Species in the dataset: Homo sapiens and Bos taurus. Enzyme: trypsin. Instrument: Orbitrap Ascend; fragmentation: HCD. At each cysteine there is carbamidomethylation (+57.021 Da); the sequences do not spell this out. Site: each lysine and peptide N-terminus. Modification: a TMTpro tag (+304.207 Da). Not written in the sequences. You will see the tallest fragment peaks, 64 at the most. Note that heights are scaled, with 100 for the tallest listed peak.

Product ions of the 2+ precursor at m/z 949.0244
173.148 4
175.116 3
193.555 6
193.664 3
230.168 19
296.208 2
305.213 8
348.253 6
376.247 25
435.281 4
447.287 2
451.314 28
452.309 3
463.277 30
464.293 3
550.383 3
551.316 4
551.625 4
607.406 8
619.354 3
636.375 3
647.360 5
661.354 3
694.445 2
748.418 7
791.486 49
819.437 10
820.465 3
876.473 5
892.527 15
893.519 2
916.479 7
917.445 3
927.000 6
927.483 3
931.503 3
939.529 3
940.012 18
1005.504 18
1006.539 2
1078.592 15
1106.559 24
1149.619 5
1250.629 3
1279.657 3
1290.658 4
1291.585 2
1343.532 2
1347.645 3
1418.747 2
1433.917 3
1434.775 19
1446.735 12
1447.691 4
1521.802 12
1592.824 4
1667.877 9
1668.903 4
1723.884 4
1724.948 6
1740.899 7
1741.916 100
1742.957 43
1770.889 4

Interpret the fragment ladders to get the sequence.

The precursor at m/z 949.0244 with charge 2+ has a neutral mass of 1896.034 Da.

The y-ion series, read from the C-terminus, with a start of 19.018 (water plus a proton):
y1 451.314: +432.296 = K(+304.21)
y2 550.383: +99.069 = V
y3 607.406: +57.023 = G
y4 694.445: +87.039 = S
y5 791.486: +97.041 = P
y6 892.527: +101.041 = T
y? 1078.592: +186.065 = perhaps W, or A + D, or E + G (order unknown)
y? 1149.619: +71.027 = A
y? 1521.802: +372.183 = a stretch of undetermined residues
The last y ion falls 375.24 short of MH+, which corresponds to A with the terminal +304.21

The b-ion series, read from the N-terminus, with a start of 1.007 (one proton):
b1 376.247: +375.240 = A with the terminal +304.21
b2 463.277: +87.030 = S
b4 647.360: +184.083 = perhaps P + S (order unknown)
b5 748.418: +101.058 = T
b6 819.437: +71.019 = A
b7 876.473: +57.036 = G
b8 1005.504: +129.031 = E
b9 1106.559: +101.055 = T
b11 1290.658: +184.099 = perhaps P + S (order unknown)
b13 1446.735: +156.077 = perhaps G + V (order unknown)
Interval from the last b ion to the full peptide (MH+ less H2O): 432.30 = K(+304.21)

Combined: AS<gap 184.083>TAGETPSGVK. These steps give only the mass of each gap.

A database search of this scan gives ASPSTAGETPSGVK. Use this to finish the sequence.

184.083 Da is PS, whose residues add up to 184.085.
Calculated mass 1896.045 Da; observed 1896.034 Da.

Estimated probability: 0.99
Fragment matches:
mz,ion
305.213,intact tag
348.253,a1
376.247,b1
435.281,a2
451.314,y1
463.277,b2
550.383,y2
607.406,y3
647.360,b4
694.445,y4
748.418,b5
791.486,y5
819.437,b6
876.473,b7
892.527,y6
940.012,precursor-18^2
1005.504,b8
1078.592,y8
1106.559,b9
1149.619,y9
1290.658,b11
1347.645,b12
1434.775,y12
1446.735,b13
1521.802,y13